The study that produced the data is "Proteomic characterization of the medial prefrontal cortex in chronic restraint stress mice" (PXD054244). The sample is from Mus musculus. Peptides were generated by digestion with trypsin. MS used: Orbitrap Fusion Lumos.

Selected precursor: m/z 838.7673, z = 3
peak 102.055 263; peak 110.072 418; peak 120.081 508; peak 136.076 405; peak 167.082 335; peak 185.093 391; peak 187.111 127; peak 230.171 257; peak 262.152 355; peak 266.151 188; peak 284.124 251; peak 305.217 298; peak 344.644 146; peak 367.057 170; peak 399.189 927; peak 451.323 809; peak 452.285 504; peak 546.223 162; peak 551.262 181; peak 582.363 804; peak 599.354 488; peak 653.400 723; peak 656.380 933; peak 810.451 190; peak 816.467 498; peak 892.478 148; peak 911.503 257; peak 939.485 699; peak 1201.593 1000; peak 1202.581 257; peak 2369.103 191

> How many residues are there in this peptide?
17 residues long.

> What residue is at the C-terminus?
K, lysine.

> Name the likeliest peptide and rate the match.
[TMTpro]-FFGPGEFDPSVDVYAMK[TMTpro] (confidence 0.99)

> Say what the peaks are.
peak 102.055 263 imm. E; peak 110.072 418 n/a; peak 120.081 508 imm. F; peak 136.076 405 imm. Y; peak 167.082 335 internal PS-H2O; peak 185.093 391 internal PS; peak 187.111 127 n/a; peak 230.171 257 n/a; peak 262.152 355 n/a; peak 266.151 188 n/a; peak 284.124 251 internal PGE; peak 305.217 298 cleaved tag; peak 344.644 146 n/a; peak 367.057 170 n/a; peak 399.189 927 internal DPSV; peak 451.323 809 y1; peak 452.285 504 b1; peak 546.223 162 internal PGEFD; peak 551.262 181 n/a; peak 582.363 804 y2; peak 599.354 488 b2; peak 653.400 723 y3; peak 656.380 933 b3; peak 810.451 190 b5; peak 816.467 498 y4; peak 892.478 148 n/a; peak 911.503 257 n/a; peak 939.485 699 n/a; peak 1201.593 1000 b8; peak 1202.581 257 n/a; peak 2369.103 191 n/a